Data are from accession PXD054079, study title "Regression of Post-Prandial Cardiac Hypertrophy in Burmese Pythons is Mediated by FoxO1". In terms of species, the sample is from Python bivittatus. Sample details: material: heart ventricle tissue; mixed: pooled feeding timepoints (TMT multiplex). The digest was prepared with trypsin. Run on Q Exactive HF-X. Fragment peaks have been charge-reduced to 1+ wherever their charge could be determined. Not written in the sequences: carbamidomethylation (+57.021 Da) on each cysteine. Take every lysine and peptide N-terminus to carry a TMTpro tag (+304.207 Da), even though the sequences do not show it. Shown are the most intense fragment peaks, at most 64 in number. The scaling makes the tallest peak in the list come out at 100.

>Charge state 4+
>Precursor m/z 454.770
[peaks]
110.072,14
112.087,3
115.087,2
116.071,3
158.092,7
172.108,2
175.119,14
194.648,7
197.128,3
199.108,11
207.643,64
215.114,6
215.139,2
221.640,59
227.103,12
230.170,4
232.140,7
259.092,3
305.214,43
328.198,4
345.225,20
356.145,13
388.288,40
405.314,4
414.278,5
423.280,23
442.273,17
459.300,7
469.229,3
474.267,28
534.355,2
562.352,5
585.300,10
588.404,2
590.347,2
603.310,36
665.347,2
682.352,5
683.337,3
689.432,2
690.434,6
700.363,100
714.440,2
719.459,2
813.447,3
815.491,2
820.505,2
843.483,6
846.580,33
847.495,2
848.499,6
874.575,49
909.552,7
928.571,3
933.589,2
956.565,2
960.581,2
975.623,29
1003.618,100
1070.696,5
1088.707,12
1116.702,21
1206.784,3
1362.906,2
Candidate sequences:
1. HKELPEELGR: 0.99
Modifications: only the fixed ones; Chemical formula: C68[13C]14H136N18[15N]4O23; Theoretical neutral mass: 1815.0500 Da; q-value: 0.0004; Protein: Spectrin beta chain, erythrocytic-like (LOC103067093, A0A9F2WA83); Protein positions: 1542-1551; Species: Python bivittatus; Observed mass: 1815.051 Da
Peak identities: 1003.618 is b(3), 700.363 is y(6), 221.640 is b(1)²⁺, 874.575 is b(2), 305.214 is cleaved tag, 603.310 is y(5), 846.580 is a(2), 975.623 is a(3), 474.267 is y(4), 1116.702 is b(4), 345.225 is y(3), 442.273 is b(1), 110.072 is immonium H, 175.119 is y(1), 356.145 is PEE internal, 1088.707 is a(4), 227.103 is PE internal, 199.108 is PE-CO internal, 585.300 is y(5)-H2O, 232.140 is y(2), 158.092 is y(1)-NH3, 215.114 is y(2)-NH3, 414.278 is a(1), 682.352 is y(6)-H2O, 562.352 is KE internal, 328.198 is y(3)-NH3, 683.337 is y(6)-NH3, 469.229 is ELPE internal, 259.092 is EE internal, 112.087 is immonium R-NH3, 813.447 is y(7), 534.355 is KE-CO internal